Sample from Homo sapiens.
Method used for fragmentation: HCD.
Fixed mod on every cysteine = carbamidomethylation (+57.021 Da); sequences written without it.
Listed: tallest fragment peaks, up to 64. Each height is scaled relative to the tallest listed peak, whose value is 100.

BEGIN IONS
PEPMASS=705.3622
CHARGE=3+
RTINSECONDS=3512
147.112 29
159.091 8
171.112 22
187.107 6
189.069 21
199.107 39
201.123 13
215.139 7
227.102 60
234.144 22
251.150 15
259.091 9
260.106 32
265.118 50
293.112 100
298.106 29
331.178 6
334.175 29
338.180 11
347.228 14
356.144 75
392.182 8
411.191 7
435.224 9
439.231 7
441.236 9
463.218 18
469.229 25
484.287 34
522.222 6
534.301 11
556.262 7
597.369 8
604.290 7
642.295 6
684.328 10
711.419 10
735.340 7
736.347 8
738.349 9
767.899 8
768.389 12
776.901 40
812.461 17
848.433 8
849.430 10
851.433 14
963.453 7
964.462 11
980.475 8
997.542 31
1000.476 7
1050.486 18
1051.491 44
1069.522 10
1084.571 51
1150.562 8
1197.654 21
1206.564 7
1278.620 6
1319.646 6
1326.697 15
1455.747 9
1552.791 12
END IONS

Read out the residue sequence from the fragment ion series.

Precursor record: m/z 705.3622 | charge 3+ | neutral mass 2113.065 Da.

y ions: C-terminus first, starting mass water plus a proton (19.018):
y1 147.112: +128.094 = K
y2 234.144: +87.032 = S
y3 347.228: +113.084 = L/I
y4 484.287: +137.059 = H
y5 597.369: +113.082 = L/I
y6 711.419: +114.050 = N
y7 812.461: +101.042 = T
y9 997.542: +185.081 = tentatively A + N, or G + Q, order unknown
y10 1084.571: +87.029 = S
y11 1197.654: +113.083 = L/I
y12 1326.697: +129.043 = E
y13 1455.747: +129.050 = E
y14 1552.791: +97.044 = P
Last y -> MH+ (whole peptide): 561.28 = an unresolved gap

b ladder, starting at 1.007 for a proton, read from the N-terminus:
b2 171.112: +170.105 = tentatively A + V, or G + L/I, order unknown
b3 334.175: +163.063 = Y
b4 463.218: +129.043 = E

Given the precursor mass, the b ion at 463.218 and the y ion at 1552.791 break bonds that are 99.07 apart: V

Putting the steps together: <gap 170.105>YEVPEELS<gap 185.081>TNLHLSK. This is not a full sequence. L stands for leucine or isoleucine, which have the same mass.

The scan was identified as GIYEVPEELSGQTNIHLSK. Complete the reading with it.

The gap of 170.105 is GI, calculated 170.106.
The gap of 185.081 is GQ, calculated 185.080.
Peptide mass: 2113.069 Da (calculated).

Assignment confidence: 99%
Peak identities: y1 at 147.112, b2 at 171.112, y2 at 234.144, b3 at 334.175, int. HLS at 338.180, y3 at 347.228, int. PEE at 356.144, int. YEV at 392.182, a4 at 435.224, b4 at 463.218, int. PEEL at 469.229, y4 at 484.287, int. PEELS at 556.262, y5 at 597.369, y6 at 711.419, y14-H2O^2 at 767.899, y14-NH3^2 at 768.389, y14^2 at 776.901, y7 at 812.461, y9 at 997.542, y10 at 1084.571, y11 at 1197.654, y12 at 1326.697, y13 at 1455.747, y14 at 1552.791